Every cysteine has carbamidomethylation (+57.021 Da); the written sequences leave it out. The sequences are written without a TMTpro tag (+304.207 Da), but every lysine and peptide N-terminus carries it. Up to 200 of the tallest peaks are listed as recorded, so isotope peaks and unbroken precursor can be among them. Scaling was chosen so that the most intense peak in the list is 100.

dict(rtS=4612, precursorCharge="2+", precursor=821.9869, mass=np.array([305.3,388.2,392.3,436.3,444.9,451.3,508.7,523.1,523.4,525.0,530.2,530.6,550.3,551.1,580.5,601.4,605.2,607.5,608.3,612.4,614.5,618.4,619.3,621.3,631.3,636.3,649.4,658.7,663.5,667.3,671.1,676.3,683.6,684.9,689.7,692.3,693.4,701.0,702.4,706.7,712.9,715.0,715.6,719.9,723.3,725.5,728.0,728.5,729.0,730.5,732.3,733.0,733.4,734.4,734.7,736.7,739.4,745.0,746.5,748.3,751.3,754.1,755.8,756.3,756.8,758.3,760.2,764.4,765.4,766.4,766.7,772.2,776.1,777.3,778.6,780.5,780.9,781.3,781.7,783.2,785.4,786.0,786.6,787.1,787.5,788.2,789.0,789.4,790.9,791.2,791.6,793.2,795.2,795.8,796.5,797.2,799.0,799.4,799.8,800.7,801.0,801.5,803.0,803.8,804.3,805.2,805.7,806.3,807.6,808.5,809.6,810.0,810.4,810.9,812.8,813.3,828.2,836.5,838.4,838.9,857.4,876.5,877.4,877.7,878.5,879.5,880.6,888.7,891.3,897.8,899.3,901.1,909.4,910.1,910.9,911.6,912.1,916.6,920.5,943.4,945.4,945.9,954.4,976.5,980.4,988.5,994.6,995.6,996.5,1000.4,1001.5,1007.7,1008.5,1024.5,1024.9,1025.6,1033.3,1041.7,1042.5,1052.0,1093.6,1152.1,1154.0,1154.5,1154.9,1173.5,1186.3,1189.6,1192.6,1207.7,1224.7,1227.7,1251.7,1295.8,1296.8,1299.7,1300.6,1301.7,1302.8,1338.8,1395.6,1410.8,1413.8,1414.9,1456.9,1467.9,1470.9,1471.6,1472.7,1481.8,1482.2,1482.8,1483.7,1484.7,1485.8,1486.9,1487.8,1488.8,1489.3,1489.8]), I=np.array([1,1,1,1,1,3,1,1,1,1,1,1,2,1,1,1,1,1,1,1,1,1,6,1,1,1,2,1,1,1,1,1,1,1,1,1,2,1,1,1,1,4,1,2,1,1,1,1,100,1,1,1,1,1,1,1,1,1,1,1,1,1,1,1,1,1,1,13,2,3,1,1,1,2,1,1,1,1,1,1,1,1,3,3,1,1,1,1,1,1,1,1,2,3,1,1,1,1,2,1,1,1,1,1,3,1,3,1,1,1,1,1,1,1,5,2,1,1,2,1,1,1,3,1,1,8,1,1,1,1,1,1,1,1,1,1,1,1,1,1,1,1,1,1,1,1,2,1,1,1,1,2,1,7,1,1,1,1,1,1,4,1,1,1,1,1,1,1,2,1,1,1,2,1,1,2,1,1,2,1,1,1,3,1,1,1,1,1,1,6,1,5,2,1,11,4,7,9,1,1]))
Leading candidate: MSLSDAALVK (90%)
Molecular formula: C60[13C]14H129N13[15N]4O21S
Intensity explained: 5%
Bonds covered: 3 of 9
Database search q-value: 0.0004
Order taken from the database: M1-D5, A6-L8
Peak identities: 451.3 y1, 619.3 b3-NH3, 805.7 y5, 1093.6 b8, 1192.6 b9

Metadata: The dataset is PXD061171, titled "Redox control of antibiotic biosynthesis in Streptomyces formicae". Origin (species): Streptomyces formicae. Recorded for this sample: material: whole-cell biomass; medium: SFM agar; time: 5 days growth. Digested with trypsin. For these measurements the instrument was Orbitrap Eclipse and fragmentation was done by CID. Fragments were measured at unit resolution, so match them within 0.5 m/z.